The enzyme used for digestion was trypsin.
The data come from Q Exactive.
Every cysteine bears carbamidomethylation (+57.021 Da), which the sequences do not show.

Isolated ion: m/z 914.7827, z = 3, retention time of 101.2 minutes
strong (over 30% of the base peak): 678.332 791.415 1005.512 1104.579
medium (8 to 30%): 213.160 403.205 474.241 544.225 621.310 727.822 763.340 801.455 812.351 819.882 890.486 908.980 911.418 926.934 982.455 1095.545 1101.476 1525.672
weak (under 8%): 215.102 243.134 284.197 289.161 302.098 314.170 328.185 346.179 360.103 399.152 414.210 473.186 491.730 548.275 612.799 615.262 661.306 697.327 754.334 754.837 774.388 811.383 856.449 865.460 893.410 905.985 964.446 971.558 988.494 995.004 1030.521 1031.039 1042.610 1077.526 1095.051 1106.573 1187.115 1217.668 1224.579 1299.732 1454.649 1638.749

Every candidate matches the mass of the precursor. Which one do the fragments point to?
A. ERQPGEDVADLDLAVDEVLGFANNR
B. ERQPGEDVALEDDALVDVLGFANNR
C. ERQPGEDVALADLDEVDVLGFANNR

Candidate B: ERQPGEDVALEDDALVDVLGFANNR.

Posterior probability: 99%
Fragment assignments: 289.16 -> y2 | 403.21 -> y3 | 474.24 -> y4 | 621.31 -> y5 | 678.33 -> y6 | 791.42 -> y7 | 890.49 -> y8 | 1005.51 -> y9 | 1104.58 -> y10 | 1217.67 -> y11 | 414.21 -> b3 | 697.33 -> b6 | 812.35 -> b7 | 911.42 -> b8 | 982.46 -> b9 | 491.73 -> b9++ | 1095.55 -> b10 | 548.28 -> b10++ | 1224.58 -> b11 | 612.80 -> b11++ | 1454.65 -> b13 | 727.82 -> b13++ | 1525.67 -> b14 | 763.34 -> b14++ | 1638.75 -> b15 | 819.88 -> b15++ | 926.93 -> b17++ | 661.31 -> y6-NH3 | 774.39 -> y7-NH3 | 988.49 -> y9-NH3 | 893.41 -> b8-H2O | 964.45 -> b9-H2O | 1077.53 -> b10-H2O | 754.33 -> b14-H2O++ | 213.16 -> internal LV | 215.10 -> internal DV | 243.13 -> internal LE | 284.20 -> internal VAL | 302.10 -> internal GED | 314.17 -> internal ALE | 328.19 -> internal LVD | 360.10 -> internal EDD | 399.15 -> internal PGED | 473.19 -> internal LEDD | 754.84 -> b14-H2O++ M+1